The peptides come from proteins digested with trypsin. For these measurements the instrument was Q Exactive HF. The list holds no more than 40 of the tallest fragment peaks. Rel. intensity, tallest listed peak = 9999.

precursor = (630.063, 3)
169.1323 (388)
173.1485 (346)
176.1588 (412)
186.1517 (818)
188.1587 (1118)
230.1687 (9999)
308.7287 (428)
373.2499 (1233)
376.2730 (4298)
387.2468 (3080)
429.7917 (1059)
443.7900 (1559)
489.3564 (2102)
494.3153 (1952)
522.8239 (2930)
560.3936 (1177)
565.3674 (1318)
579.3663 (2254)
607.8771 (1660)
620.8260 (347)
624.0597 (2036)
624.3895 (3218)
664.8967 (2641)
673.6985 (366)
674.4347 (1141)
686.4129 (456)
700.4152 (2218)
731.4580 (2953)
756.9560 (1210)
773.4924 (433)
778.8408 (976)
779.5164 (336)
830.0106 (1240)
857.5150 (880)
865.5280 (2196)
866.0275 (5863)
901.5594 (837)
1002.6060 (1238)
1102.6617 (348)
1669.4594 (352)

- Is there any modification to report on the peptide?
  Yes, specifically a TMT 6/10/11-plex tag on the N-terminus, a TMT 6/10/11-plex tag on K2 and a TMT 6/10/11-plex tag on K12.

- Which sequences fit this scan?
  {"[+229.1629]-GK[+229.1629]ELTGLGNALK[+229.1629]": 0.99}

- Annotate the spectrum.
  376.2730 = y(1); 489.3564 = y(2); 560.3936 = y(3); 674.4347 = y(4); 731.4580 = y(5); 901.5594 = y(7); 1002.6060 = y(8); 773.4924 = b(3); 387.2468 = b(3)^2; 443.7900 = b(4)^2; 494.3153 = b(5)^2; 522.8239 = b(6)^2; 579.3663 = b(7)^2; 607.8771 = b(8)^2; 664.8967 = b(9)^2; 700.4152 = b(10)^2; 756.9560 = b(11)^2; 624.0597 = prec-18^3; 624.3895 = prec-17^3; 230.1687 = intact tag